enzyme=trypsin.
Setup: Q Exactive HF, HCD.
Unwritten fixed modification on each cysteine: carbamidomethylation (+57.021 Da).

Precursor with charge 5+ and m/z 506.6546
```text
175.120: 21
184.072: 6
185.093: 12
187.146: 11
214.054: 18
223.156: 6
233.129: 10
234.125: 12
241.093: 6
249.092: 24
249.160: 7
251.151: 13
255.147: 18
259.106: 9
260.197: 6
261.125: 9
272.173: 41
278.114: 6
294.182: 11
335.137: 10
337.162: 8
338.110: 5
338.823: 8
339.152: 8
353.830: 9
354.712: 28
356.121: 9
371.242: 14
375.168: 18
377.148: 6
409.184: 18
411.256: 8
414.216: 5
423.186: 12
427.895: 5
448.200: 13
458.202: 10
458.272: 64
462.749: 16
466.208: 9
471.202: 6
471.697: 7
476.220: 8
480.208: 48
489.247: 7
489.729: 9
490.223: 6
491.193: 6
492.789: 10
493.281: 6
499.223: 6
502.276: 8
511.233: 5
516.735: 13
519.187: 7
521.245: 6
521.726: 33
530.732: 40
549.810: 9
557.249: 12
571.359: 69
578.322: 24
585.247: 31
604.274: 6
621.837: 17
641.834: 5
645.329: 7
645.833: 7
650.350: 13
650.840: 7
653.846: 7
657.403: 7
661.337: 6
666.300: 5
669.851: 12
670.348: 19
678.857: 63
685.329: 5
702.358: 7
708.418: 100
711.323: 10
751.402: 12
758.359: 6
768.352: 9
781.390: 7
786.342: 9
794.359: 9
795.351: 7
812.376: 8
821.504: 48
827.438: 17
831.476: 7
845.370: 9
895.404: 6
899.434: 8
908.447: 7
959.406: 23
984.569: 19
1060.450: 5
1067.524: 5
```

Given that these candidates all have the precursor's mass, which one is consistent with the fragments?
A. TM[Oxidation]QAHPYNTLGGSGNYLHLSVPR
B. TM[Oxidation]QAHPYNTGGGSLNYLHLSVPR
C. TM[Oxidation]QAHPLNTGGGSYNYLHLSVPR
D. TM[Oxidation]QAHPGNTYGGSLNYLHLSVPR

Choose A, TM[Oxidation]QAHPYNTLGGSGNYLHLSVPR.

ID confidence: very high, 99%
What each peak is:
ion	m/z
y1	175.120
b2-CH4SO	185.093
int(LH-CO)	223.156
int(PY-CO)	233.129
int(SGN-H2O)	241.093
b2	249.092
int(LH)	251.151
y2-NH3	255.147
int(SGN)	259.106
int(PY)	261.125
y2	272.173
int(YN)	278.114
int(GNY)	335.137
int(QAH)	337.162
y6^2	354.712
y3	371.242
int(PYN)	375.168
b3	377.148
y7^2	411.256
int(YLH)	414.216
b7^2	423.186
y4	458.272
b8-H2O^2	471.202
b8-NH3^2	471.697
int(PYNT)	476.220
b8^2	480.208
y8^2	492.789
b5-CH4SO	521.245
b9-H2O^2	521.726
b9^2	530.732
y9^2	549.810
a5	557.249
y5	571.359
y10^2	578.322
b5	585.247
y11^2	621.837
y12-NH3^2	641.834
y12^2	650.350
y13-H2O^2	669.851
y13-NH3^2	670.348
y13^2	678.857
y6	708.418
y7	821.504
b7	845.370
b8-CH4SO	895.404
b8	959.406
y8	984.569
b9	1060.450